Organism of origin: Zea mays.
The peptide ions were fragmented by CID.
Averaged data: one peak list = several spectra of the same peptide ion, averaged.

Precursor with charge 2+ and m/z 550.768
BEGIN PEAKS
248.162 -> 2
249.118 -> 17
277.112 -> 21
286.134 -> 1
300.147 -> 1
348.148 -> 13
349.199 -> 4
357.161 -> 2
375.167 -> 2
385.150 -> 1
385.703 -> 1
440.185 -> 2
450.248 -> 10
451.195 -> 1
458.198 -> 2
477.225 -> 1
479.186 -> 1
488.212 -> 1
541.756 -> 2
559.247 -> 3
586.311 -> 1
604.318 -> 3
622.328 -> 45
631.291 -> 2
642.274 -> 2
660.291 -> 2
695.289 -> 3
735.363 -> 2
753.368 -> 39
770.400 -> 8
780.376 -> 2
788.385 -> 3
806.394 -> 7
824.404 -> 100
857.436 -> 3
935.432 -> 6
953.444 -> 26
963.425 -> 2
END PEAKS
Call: FEAMATTTTK
Estimated confidence: 0.99
PTMs: none
Chemical formula: C47H77N11O17S
Theoretical neutral mass: 1099.5220 Da
Bond coverage: 6 of 9
Peak assignments: a2 (249.118) | b2 (277.112) | b3 (348.148) | y3 (349.199) | internal AMAT (375.167) | y4 (450.248) | a4 (451.195) | y9^2+ (477.225) | b4 (479.186) | parent-H2O^2+ (541.756) | y6-H2O (604.318) | y6 (622.328) | y7-H2O (735.363) | y7 (753.368) | y8-H2O (806.394) | y8 (824.404) | y9-H2O (935.432) | y9 (953.444)